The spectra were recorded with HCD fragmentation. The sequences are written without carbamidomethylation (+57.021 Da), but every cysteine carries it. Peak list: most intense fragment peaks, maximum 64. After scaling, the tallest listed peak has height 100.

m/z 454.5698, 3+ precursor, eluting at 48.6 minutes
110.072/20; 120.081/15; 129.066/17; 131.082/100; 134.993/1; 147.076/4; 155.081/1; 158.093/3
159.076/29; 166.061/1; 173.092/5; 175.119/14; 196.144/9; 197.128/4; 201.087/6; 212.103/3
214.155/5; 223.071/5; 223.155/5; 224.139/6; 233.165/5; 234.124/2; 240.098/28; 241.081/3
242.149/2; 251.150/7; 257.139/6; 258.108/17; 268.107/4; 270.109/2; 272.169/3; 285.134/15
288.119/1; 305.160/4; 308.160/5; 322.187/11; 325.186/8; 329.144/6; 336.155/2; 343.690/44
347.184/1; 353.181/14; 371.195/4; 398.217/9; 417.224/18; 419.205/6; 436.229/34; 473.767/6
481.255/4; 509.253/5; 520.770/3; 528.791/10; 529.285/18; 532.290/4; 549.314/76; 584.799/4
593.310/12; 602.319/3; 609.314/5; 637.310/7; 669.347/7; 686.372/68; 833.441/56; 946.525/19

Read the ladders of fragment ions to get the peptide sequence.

The precursor m/z of 454.5698 at charge 3+ translates to a neutral mass of 1360.688 Da.

y-ion series, C-terminus onward, starting at 19.018 (water plus a proton):
y1 175.119: +156.101 = R
y2 322.187: +147.068 = F
y3 436.229: +114.042 = N
y4 549.314: +113.085 = L/I
y5 686.372: +137.058 = H
y6 833.441: +147.069 = F
y7 946.525: +113.084 = L/I
From the last y ion to the whole peptide (MH+): 415.17 = a stretch that the mass alone does not identify

From the N-terminus, the b series, with one proton (1.007) as its origin:
b2 159.076: +158.069 = a gap that fits A + S, or G + T (order open)
b3 288.119: +129.043 = E

Given the precursor mass, the b ion at 288.119 and the y ion at 946.525 break bonds that are 128.06 apart: Q

So far the sequence reads <158.069>EQLFHLNFR, with masses in place of the unread parts. I and L are not distinguished.

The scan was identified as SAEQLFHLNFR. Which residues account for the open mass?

SA accounts for the 158.069 gap (calc. 158.069).
Whole peptide: calculated 1360.689 Da, measured 1360.688.

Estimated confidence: 0.99
Labelled peaks: 110.072 is H immonium | 120.081 is F immonium | 131.082 is a2 | 158.093 is y1-NH3 | 159.076 is b2 | 173.092 is int(AE-CO) | 175.119 is y1 | 201.087 is int(AE) | 214.155 is int(QL-CO) | 223.155 is int(HL-CO) | 240.098 is int(EQ-H2O) | 242.149 is int(QL) | 251.150 is int(HL) | 257.139 is int(FH-CO) | 258.108 is int(EQ) | 270.109 is b3-H2O | 285.134 is int(FH) | 288.119 is b3 | 305.160 is y2-NH3 | 322.187 is y2 | 329.144 is int(AEQ) | 343.690 is y5++ | 353.181 is int(EQL-H2O) | 371.195 is int(EQL) | 398.217 is int(LFH) | 417.224 is y6++ | 419.205 is y3-NH3 | 436.229 is y3 | 473.767 is y7++ | 529.285 is y8-NH3++ | 532.290 is y4-NH3 | 549.314 is y4 | 593.310 is y9-H2O++ | 602.319 is y9++ | 669.347 is y5-NH3 | 686.372 is y5 | 833.441 is y6 | 946.525 is y7